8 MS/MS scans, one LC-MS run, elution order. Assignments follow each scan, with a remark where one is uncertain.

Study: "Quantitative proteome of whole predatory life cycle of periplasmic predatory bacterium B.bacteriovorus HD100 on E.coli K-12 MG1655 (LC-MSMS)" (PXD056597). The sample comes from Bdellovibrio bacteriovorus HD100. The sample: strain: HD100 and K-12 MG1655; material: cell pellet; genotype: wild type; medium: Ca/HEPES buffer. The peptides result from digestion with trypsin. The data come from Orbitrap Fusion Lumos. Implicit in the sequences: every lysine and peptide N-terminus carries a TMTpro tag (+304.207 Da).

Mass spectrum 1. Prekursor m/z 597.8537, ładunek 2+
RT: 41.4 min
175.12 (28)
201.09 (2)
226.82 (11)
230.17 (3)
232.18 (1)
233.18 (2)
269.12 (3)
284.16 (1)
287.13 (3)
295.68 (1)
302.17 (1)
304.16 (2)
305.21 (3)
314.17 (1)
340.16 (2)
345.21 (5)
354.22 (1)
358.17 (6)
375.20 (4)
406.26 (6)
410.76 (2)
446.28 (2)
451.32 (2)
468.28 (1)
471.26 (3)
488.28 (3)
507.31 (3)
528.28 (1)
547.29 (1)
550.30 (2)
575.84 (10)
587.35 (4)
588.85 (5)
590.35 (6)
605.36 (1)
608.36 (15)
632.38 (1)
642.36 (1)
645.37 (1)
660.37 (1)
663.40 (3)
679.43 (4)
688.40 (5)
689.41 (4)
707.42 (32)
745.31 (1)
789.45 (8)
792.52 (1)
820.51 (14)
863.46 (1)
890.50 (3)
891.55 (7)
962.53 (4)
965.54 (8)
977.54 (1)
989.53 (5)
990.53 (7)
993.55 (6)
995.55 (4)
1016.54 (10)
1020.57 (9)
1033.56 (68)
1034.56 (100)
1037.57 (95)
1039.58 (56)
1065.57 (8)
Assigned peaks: 175.12 -> y1 +R, 304.16 -> y2 +E, 375.20 -> y3 +A, 488.28 -> y4 +I, 587.35 -> y5 +V, 688.40 -> y6 +T, 789.45 -> y7 +T, 406.26 -> b1 +T, 507.31 -> b2 +T, 608.36 -> b3 +T, 707.42 -> b4 +V, 820.51 -> b5 +I, 891.55 -> b6 +A, 287.13 -> y2-NH3, 358.17 -> y3-NH3, 471.26 -> y4-NH3, 590.35 -> b3-H2O, 689.41 -> b4-H2O, 679.43 -> a4, 792.52 -> a5, 588.85 -> precursor-H2O 2+, 284.16 -> internal-TTV-H2O, 302.17 -> internal-TTV, 314.17 -> internal-IAE, 305.21 -> tag ion
Candidate: TTTVIAER (confidence 0.99)

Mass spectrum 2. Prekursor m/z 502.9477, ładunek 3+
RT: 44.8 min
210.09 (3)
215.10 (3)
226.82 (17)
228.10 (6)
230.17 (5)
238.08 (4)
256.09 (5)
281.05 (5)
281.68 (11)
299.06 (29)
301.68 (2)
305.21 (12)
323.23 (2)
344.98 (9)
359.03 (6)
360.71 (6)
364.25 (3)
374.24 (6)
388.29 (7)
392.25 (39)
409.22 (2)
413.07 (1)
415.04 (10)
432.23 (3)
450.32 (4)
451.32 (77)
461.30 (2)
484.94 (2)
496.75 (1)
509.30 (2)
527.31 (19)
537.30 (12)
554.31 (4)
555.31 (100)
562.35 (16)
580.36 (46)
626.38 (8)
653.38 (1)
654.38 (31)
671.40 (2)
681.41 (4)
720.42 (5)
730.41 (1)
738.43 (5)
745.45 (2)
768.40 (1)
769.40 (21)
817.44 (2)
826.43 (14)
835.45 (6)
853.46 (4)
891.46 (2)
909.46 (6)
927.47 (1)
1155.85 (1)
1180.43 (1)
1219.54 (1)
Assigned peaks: 451.32 -> y1 +K, 580.36 -> y2 +E, 681.41 -> y3 +T, 738.43 -> y4 +G, 853.46 -> y5 +D, 392.25 -> b1 +S, 555.31 -> b2 +Y, 654.38 -> b3 +V, 769.40 -> b4 +D, 826.43 -> b5 +G, 927.47 -> b6 +T, 562.35 -> y2-H2O, 281.68 -> y2-H2O 2+, 720.42 -> y4-H2O, 360.71 -> y4-H2O 2+, 835.45 -> y5-H2O, 537.30 -> b2-H2O, 909.46 -> b6-H2O, 364.25 -> a1, 527.31 -> a2, 626.38 -> a3, 215.10 -> internal-VD, 305.21 -> tag ion
Candidate: SYVDGTEK (confidence 0.99)

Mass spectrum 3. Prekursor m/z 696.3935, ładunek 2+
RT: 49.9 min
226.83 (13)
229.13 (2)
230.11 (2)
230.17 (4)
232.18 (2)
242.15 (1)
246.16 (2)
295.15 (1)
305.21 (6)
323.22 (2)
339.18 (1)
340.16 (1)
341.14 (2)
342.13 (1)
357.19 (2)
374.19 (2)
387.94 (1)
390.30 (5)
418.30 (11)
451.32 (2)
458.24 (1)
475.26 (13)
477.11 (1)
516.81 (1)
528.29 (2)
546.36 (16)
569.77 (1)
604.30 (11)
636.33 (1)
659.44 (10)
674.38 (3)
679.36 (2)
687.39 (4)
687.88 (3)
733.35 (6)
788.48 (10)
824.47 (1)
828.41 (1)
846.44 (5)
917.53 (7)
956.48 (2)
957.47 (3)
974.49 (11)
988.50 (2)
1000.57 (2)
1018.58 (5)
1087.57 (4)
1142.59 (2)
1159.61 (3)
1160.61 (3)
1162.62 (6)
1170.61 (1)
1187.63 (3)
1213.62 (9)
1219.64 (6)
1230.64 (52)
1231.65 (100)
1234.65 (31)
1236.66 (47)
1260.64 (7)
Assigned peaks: 246.16 -> y2 +AR, 475.26 -> y4 +TQ, 604.30 -> y5 +E, 733.35 -> y6 +E, 846.44 -> y7 +I, 974.49 -> y8 +Q, 418.30 -> b1 +L, 546.36 -> b2 +Q, 659.44 -> b3 +I, 788.48 -> b4 +E, 917.53 -> b5 +E, 1018.58 -> b6 +T, 229.13 -> y2-NH3, 357.19 -> y3-NH3, 458.24 -> y4-NH3, 956.48 -> y8-H2O, 957.47 -> y8-NH3, 1000.57 -> b6-H2O, 390.30 -> a1, 687.39 -> precursor-H2O 2+, 687.88 -> precursor-NH3 2+, 305.21 -> tag ion
Candidate: LQIEETQAR (confidence 0.99)

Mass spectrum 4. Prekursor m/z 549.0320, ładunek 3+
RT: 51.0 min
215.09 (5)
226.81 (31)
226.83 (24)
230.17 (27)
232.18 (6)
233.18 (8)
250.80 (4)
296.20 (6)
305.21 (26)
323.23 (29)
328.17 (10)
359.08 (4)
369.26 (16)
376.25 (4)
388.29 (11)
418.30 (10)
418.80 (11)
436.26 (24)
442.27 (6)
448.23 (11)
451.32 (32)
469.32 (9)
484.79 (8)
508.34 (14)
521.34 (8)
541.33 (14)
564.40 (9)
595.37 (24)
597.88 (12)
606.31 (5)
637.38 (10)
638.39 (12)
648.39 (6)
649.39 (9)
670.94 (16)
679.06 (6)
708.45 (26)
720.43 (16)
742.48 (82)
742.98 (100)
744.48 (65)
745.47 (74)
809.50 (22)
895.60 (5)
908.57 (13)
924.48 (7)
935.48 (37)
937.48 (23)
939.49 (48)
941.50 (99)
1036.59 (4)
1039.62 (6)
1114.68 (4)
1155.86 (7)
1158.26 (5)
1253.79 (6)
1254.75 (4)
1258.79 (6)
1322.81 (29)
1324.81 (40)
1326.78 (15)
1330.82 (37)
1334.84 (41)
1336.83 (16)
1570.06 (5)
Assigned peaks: 451.32 -> y1 +K, 595.37 -> y3 +GS, 708.45 -> y4 +L, 809.50 -> y5 +T, 908.57 -> y6 +V, 369.26 -> b1 2+ +K, 418.80 -> b2 2+ +V, 469.32 -> b3 2+ +T, 305.21 -> tag ion
Candidate: KVTLGSK (confidence 0.90)

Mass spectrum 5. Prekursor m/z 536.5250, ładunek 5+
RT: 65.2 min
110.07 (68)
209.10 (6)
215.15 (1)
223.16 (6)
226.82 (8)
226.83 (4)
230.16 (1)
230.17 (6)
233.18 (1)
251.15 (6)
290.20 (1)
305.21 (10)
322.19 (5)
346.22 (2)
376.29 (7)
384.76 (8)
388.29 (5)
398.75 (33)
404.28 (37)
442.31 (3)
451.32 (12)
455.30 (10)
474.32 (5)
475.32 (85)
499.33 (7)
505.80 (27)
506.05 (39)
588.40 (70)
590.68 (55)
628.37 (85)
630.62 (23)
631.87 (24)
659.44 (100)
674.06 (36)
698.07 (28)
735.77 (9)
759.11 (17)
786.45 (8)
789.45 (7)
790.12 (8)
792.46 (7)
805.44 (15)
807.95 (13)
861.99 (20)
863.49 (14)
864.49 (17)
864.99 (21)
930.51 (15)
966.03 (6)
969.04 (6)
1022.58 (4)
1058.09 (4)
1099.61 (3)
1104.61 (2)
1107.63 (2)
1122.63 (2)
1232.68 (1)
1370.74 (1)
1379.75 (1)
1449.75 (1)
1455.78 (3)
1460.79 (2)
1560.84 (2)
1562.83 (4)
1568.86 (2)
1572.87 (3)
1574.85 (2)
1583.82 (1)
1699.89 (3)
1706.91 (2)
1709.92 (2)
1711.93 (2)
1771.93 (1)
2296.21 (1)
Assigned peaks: 451.32 -> y1 +K, 442.31 -> y2 2+ +K, 499.33 -> y3 2+ +N, 590.68 -> y9 3+, 628.37 -> y10 3+ +L, 674.06 -> y11 3+ +H, 759.11 -> y14 3+ +ALA, 404.28 -> b1 +V, 475.32 -> b2 +A, 588.40 -> b3 +L, 659.44 -> b4 +A, 398.75 -> b5 2+ +H, 455.30 -> b6 2+ +L, 376.29 -> a1, 209.10 -> internal-AH, 223.16 -> internal-HL-CO, 251.15 -> internal-HL, 322.19 -> internal-LAH, 110.07 -> imm(H), 305.21 -> tag ion
Candidate: VALAHLLNREEMNKK (confidence 0.99)

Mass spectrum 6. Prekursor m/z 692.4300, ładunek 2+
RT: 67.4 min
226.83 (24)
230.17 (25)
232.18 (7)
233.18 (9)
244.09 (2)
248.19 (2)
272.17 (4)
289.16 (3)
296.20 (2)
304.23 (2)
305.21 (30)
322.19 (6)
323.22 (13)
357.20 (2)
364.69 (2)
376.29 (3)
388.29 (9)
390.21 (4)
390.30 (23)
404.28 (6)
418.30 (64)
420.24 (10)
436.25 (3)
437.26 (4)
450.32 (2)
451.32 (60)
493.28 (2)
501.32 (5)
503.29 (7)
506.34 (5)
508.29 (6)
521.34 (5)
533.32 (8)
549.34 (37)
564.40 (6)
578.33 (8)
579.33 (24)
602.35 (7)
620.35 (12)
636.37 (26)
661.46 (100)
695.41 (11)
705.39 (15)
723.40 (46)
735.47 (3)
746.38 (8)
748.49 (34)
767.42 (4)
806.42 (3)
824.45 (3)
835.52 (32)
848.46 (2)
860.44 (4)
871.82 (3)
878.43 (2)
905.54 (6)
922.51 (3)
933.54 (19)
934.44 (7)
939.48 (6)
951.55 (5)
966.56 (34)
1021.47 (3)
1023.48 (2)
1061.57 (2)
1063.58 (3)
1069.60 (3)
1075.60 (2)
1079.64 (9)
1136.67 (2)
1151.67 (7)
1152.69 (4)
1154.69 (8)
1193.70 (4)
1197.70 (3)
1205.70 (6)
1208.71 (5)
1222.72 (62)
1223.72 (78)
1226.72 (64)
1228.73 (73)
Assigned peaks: 451.32 -> y1 +K, 564.40 -> y2 +L, 661.46 -> y3 +P, 748.49 -> y4 +S, 835.52 -> y5 +S, 966.56 -> y6 +M, 418.30 -> b1 +L, 549.34 -> b2 +M, 636.37 -> b3 +S, 723.40 -> b4 +S, 933.54 -> b6 +PL, 705.39 -> b4-H2O, 390.30 -> a1, 521.34 -> a2, 695.41 -> a4, 905.54 -> a6, 305.21 -> tag ion
Candidate: LMSSPLK (confidence 0.95)

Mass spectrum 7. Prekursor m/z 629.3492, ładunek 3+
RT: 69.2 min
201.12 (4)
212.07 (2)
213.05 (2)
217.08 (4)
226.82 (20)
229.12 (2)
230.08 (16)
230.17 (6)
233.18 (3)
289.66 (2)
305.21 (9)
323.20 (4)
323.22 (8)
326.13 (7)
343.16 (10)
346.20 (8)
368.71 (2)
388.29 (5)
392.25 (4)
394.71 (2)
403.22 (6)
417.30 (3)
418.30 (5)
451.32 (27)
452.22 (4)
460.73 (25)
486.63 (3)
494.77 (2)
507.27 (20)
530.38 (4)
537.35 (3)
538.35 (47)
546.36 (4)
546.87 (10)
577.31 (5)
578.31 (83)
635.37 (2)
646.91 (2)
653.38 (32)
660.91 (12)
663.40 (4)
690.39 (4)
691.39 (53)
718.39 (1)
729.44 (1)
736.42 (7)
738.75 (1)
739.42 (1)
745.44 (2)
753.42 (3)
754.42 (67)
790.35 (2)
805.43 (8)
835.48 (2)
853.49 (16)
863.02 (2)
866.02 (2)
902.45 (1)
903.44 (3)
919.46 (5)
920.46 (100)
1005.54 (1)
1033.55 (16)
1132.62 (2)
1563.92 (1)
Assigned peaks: 451.32 -> y1 +K, 538.35 -> y2 +S, 653.38 -> y3 +D, 754.42 -> y4 +T, 853.49 -> y5 +V, 690.39 -> y10 2+, 392.25 -> b1 +S, 507.27 -> b2 +D, 578.31 -> b3 +A, 691.39 -> b4 +L, 805.43 -> b5 +N, 920.46 -> b6 +D, 1033.55 -> b7 +L, 1132.62 -> b8 +V, 635.37 -> y3-H2O, 736.42 -> y4-H2O, 368.71 -> y4-H2O 2+, 835.48 -> y5-H2O, 902.45 -> b6-H2O, 903.44 -> b6-NH3, 663.40 -> a4, 201.12 -> internal-VT, 217.08 -> internal-TD, 229.12 -> internal-DL, 230.08 -> internal-ND, 343.16 -> internal-LND, 305.21 -> tag ion
Candidate: SDALNDLVTDSK (confidence 0.99)

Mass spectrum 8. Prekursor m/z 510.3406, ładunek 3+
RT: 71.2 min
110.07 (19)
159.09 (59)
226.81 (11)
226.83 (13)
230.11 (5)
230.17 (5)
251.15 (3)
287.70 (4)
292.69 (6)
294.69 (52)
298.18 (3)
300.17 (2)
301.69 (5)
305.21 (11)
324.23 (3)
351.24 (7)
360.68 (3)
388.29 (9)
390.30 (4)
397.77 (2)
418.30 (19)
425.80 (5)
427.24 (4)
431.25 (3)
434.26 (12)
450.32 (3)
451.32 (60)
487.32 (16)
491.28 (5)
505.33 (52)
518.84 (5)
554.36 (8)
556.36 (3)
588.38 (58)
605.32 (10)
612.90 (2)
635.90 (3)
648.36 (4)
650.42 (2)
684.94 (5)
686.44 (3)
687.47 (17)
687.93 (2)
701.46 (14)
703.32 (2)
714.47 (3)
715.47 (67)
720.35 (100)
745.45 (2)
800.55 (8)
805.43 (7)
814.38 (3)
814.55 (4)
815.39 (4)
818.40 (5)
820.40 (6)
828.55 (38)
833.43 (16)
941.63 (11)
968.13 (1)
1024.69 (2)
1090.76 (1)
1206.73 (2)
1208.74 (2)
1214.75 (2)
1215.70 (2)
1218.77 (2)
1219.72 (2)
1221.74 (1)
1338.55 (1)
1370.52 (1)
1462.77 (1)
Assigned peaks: 451.32 -> y1 +K, 588.38 -> y2 +H, 294.69 -> y2 2+, 701.46 -> y3 +I, 351.24 -> y3 2+, 814.55 -> y4 +L, 1024.69 -> y6 +PL, 556.36 -> y7 2+ +S, 418.30 -> b1 +L, 505.33 -> b2 +S, 715.47 -> b4 +PL, 828.55 -> b5 +L, 941.63 -> b6 +I, 487.32 -> b2-H2O, 390.30 -> a1, 687.47 -> a4, 800.55 -> a5, 251.15 -> internal-IH, 298.18 -> internal-SPL, 324.23 -> internal-PLL, 110.07 -> imm(H), 305.21 -> tag ion
Candidate: LSPLLIHK (confidence 0.50) or ISPLLIHK (confidence 0.50)
Mass alone cannot separate the I and L versions.